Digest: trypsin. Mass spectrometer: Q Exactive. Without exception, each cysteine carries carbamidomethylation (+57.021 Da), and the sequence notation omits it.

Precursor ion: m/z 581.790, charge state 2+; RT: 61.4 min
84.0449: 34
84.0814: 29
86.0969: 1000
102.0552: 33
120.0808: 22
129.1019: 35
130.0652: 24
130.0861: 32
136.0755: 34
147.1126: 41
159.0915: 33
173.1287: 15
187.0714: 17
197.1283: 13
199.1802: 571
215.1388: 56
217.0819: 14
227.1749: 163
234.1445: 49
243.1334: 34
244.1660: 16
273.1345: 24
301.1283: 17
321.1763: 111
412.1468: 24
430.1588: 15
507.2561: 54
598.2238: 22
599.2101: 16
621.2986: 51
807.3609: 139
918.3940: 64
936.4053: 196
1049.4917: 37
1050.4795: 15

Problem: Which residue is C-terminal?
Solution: That is lysine (K).

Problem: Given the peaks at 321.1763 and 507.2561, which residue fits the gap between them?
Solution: The peaks are 186.0798 apart, matching tryptophan (W) with residue mass 186.0793.

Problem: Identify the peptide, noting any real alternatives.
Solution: LLEGENWSSK - near certain

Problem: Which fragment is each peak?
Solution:
84.0449 → E-18 immonium
84.0814 → K-17 immonium
86.0969 → L/I immonium
102.0552 → E immonium
129.1019 → y1-18
130.0861 → y1-17
147.1126 → y1
159.0915 → W immonium
187.0714 → EG internal
199.1802 → a2
215.1388 → LE-28 internal
227.1749 → b2
234.1445 → y2
243.1334 → LE internal
273.1345 → NW-28 internal
301.1283 → NW internal
321.1763 → y3
430.1588 → EGEN internal
507.2561 → y4
621.2986 → y5
807.3609 → y7
918.3940 → y8-18
936.4053 → y8
1049.4917 → y9

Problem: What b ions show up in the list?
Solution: b2.

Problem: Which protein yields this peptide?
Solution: Alpha-2-macroglobulin-like isoform X1 (a2m2f, A0A8M1PZW5), residues 390 to 399 (shared; other genes: 4).